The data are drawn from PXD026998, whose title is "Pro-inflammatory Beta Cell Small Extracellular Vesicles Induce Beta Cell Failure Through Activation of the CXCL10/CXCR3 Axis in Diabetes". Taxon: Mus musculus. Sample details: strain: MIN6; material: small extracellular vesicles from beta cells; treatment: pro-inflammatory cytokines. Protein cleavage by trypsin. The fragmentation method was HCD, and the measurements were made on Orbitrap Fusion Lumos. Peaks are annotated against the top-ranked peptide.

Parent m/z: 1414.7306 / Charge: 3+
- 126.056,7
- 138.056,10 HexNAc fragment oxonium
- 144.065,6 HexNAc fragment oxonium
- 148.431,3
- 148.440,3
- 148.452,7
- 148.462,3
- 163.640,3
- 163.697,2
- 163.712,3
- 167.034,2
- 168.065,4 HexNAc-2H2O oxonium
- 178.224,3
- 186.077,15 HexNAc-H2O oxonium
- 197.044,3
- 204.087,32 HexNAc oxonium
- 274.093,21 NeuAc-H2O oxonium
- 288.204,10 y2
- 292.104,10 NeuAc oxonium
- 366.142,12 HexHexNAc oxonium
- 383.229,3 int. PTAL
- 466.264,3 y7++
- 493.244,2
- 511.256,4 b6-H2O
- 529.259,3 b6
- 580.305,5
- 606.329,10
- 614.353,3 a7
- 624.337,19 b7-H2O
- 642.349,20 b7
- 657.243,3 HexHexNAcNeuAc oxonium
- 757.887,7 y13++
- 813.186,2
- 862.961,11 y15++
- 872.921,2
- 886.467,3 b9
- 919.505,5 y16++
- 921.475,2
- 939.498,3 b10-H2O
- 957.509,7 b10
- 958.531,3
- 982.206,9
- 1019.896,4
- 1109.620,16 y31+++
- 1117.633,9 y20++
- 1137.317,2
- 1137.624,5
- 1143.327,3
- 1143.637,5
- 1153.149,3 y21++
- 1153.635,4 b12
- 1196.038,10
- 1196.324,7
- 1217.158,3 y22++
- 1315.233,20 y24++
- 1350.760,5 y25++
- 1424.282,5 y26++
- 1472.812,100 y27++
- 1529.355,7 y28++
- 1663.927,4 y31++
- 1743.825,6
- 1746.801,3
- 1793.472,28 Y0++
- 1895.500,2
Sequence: GTTPTALPFAPVQAPSVILPLPGQSVDRLC[+57.0215]VDLR and O-linked sugar of composition HexNAc1Hex1NeuAc1 (+656.228 Da), position not fixed by the fragments (90%)
Observed mass: 4241.170 Da